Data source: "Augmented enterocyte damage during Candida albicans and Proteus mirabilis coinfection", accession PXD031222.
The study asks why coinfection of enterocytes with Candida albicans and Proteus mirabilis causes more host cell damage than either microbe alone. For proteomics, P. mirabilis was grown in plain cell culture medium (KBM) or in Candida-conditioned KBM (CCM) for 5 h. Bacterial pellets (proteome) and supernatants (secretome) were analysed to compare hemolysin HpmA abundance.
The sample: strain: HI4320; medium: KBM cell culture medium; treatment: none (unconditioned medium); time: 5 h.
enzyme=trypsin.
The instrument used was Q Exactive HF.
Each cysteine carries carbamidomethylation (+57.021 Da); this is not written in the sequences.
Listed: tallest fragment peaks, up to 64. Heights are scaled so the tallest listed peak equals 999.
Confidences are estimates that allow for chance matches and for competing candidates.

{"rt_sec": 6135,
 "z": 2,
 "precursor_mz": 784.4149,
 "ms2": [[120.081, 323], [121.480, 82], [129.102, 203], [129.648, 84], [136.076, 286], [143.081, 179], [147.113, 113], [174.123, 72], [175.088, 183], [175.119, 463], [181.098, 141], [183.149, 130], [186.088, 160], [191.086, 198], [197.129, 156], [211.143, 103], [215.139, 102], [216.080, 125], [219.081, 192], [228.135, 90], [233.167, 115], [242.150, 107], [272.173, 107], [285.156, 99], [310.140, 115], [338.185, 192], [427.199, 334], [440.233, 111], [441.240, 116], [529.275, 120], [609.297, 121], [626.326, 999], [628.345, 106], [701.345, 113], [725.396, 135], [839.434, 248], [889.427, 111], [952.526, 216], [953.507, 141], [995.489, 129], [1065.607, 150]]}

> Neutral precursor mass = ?
The calculation (m/z − 1.00728) × 2 returns 1566.815 Da.

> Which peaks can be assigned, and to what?
175.12 → y1
529.28 → y4
626.33 → y5
725.40 → y6
839.43 → y7
952.53 → y8
1065.61 → y9
219.08 → b2
609.30 → y5-NH3
191.09 → a2
285.16 → int(VGQ)

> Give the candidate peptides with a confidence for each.
1. SMVGQLLNVPPQER (99%)